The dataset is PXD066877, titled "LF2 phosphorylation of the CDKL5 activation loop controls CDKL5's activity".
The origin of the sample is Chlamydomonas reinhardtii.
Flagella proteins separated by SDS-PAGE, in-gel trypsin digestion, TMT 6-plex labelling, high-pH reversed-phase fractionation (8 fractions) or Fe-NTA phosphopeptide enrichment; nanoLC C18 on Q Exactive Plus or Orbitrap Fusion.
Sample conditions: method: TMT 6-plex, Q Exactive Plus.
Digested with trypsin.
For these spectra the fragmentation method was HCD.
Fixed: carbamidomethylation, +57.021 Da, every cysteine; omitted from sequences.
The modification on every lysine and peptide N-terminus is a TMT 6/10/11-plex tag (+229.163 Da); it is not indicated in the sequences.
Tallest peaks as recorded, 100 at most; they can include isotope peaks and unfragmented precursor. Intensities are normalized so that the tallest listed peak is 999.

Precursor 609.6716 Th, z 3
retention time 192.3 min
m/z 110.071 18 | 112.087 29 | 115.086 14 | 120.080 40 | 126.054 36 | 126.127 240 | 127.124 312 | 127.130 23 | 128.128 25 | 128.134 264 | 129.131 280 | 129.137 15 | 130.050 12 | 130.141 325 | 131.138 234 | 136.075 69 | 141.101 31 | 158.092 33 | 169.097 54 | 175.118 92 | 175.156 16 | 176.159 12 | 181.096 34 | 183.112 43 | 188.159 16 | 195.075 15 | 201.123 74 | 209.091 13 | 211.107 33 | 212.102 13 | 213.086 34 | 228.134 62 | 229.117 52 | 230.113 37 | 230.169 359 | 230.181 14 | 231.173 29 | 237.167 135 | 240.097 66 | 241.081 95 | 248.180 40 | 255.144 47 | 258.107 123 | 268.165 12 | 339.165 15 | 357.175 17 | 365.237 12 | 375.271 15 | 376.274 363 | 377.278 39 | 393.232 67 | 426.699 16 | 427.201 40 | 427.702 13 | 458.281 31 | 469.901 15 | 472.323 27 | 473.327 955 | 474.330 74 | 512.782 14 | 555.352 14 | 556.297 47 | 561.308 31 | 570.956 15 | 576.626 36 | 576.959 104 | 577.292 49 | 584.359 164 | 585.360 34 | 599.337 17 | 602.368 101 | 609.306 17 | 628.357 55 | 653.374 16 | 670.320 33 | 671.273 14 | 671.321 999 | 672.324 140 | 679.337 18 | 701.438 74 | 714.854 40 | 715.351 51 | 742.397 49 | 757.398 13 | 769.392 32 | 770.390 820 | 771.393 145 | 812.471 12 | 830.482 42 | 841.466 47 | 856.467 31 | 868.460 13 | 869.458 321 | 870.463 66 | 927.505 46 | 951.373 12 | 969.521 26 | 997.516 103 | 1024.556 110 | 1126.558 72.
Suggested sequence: YYDVVQEVEPK
Certainty: 99%
Not ruled out: none close
Calculated monoisotopic mass: 1825.9868 Da | Intensity explained: 82% | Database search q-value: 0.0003 | Measured neutral mass: 1825.993 Da
Annotation: y1 +K (376.274) | y2 +P (473.327) | y2++ (237.167) | y3 +E (602.368) | y4 +V (701.438) | y5 +E (830.482) | b1 +Y (393.232) | b2 +Y (556.297) | b3 +D (671.321) | b4 +V (770.390) | b5 +V (869.458) | b6 +Q (997.516) | b7 +E (1126.558) | y3-H2O (584.359) | y5-H2O (812.471) | a1 (365.237) | a4 (742.397) | a5 (841.466) | a6 (969.521) | int EV-CO (201.123) | int EV-H2O (211.107) | int VQ (228.134) | int EV (229.117) | int QE-CO (230.113) | int QE-H2O (240.097) | int QE (258.107) | int VQE-H2O (339.165) | int VQE (357.175) | imm(Y) (136.075) | tag ion (230.169) | reporter (126.127) | reporter (127.124) | reporter (127.130) | reporter (128.128) | reporter (128.134) | reporter (129.131) | reporter (129.137) | reporter (130.141) | reporter (131.138) | tag ion iso1 (231.173) | y1 iso1 (377.278) | y2 iso1 (474.330) | y3-H2O iso1 (585.360) | b3 iso1 (672.324) | b4 iso1 (771.393) | b5 iso1 (870.463)